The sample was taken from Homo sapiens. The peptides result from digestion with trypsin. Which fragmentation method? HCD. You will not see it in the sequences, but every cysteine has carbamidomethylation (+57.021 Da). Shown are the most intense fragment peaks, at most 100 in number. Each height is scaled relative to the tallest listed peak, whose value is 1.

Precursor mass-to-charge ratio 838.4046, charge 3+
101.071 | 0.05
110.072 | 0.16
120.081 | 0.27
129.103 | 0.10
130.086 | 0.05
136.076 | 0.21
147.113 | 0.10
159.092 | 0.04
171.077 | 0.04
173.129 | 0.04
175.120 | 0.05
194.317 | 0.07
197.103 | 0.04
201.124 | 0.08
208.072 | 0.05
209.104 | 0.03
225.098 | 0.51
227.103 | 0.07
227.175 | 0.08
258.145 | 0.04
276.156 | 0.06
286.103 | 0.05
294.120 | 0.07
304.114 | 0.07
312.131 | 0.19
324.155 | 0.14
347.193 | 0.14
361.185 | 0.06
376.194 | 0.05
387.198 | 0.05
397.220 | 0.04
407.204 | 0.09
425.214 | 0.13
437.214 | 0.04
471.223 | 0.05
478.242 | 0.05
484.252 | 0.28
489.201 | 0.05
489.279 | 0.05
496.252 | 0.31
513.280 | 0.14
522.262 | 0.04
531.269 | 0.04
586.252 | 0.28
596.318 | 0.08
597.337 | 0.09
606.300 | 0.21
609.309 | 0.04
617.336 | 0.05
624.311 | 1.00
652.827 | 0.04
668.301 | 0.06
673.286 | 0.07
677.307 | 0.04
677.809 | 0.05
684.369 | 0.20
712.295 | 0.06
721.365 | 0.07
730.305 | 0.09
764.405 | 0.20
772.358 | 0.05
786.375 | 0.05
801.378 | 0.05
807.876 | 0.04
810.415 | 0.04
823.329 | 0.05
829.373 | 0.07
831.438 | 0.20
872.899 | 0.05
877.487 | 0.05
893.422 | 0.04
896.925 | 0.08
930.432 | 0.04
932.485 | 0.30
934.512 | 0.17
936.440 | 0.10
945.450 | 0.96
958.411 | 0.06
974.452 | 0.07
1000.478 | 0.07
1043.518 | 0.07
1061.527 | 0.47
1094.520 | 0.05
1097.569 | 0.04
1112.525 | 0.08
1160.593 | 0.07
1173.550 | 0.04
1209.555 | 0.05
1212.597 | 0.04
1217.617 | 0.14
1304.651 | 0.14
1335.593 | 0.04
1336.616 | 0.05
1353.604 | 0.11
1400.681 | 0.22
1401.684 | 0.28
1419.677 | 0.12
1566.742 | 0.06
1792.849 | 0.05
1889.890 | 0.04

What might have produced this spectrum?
{"SHSLAQPPEFDSGVETFSIHAEK": "firm, 99%"}

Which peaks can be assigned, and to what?
y1 at 147.11; y2 at 276.16; y3 at 347.19; y4 at 484.25; y5 at 597.34; y6 at 684.37; y7 at 831.44; y8 at 932.49; y9 at 1061.53; y9^2 at 531.27; y10 at 1160.59; y11 at 1217.62; y11^2 at 609.31; y12 at 1304.65; y12^2 at 652.83; y13 at 1419.68; y14 at 1566.74; y16 at 1792.85; y16^2 at 896.93; y17 at 1889.89; y17^2 at 945.45; b2 at 225.10; b3 at 312.13; b4 at 425.21; b5 at 496.25; b6 at 624.31; b7 at 721.37; b7^2 at 361.19; b10 at 1094.52; b11 at 1209.56; b13 at 1353.60; b13^2 at 677.31; y1-H2O at 129.10; y1-NH3 at 130.09; y2-H2O at 258.15; y9-H2O at 1043.52; y9-H2O^2 at 522.26; y17-H2O^2 at 936.44; y18-H2O^2 at 1000.48; b3-H2O at 294.12; b4-H2O at 407.20; b5-H2O at 478.24; b6-H2O at 606.30; b9-NH3 at 930.43; b13-H2O at 1335.59; b13-H2O^2 at 668.30; a2 at 197.10; a4 at 397.22; a6 at 596.32; int SL-CO at 173.13; int SL at 201.12; int HA at 209.10; int PE at 227.10; int PPE at 324.16; int PPEF at 471.22; int PEFD at 489.20; int PPEFD at 586.25; int PPEFDS at 673.29; Q immonium at 101.07; H immonium at 110.07; F immonium at 120.08; b13^2 13C at 677.81